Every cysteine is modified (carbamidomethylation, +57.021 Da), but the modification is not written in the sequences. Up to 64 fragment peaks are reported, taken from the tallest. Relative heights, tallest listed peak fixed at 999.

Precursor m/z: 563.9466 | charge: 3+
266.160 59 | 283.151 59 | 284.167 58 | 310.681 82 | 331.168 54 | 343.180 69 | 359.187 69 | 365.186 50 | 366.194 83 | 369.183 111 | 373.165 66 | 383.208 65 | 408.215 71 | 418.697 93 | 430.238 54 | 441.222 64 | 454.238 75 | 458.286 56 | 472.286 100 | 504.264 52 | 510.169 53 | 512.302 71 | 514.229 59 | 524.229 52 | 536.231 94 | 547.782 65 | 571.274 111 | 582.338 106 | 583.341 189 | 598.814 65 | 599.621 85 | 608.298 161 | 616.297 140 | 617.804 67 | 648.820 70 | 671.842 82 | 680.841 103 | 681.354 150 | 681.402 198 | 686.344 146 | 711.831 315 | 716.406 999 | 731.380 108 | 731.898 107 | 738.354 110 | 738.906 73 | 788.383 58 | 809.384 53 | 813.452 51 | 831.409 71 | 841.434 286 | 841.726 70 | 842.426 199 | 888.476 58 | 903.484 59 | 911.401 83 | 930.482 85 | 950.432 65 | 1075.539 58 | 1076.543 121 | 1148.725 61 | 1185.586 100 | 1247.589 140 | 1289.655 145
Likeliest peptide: VETIGDAYCVAGGLHK
Confidence in the match: near certain
Calculated mass: 1688.8192 Da
Precursor error: -0.7 ppm
Matched intensity: 17%
Bond coverage: 7 of 15
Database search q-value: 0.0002
Species: Homo sapiens
Residues the ladder does not order: V1-T3, G5-D6, A11-K16
Ion assignments: y6 at 582.338 | y7 +V at 681.402 | y8 +C at 841.434 | y10 +AY at 1075.539 | y12 +GD at 1247.589 | y13^2 +I at 680.841 | b7 at 686.344 | y2-18 at 266.160 | y13-18^2 at 671.842

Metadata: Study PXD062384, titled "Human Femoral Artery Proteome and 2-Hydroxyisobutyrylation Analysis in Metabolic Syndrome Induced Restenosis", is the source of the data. This sample is of Homo sapiens origin. The sample was digested using trypsin. Instrument for these spectra: timsTOF Pro. Multiply charged fragments may be listed at their singly charged m/z, since the data were charge-deconvoluted.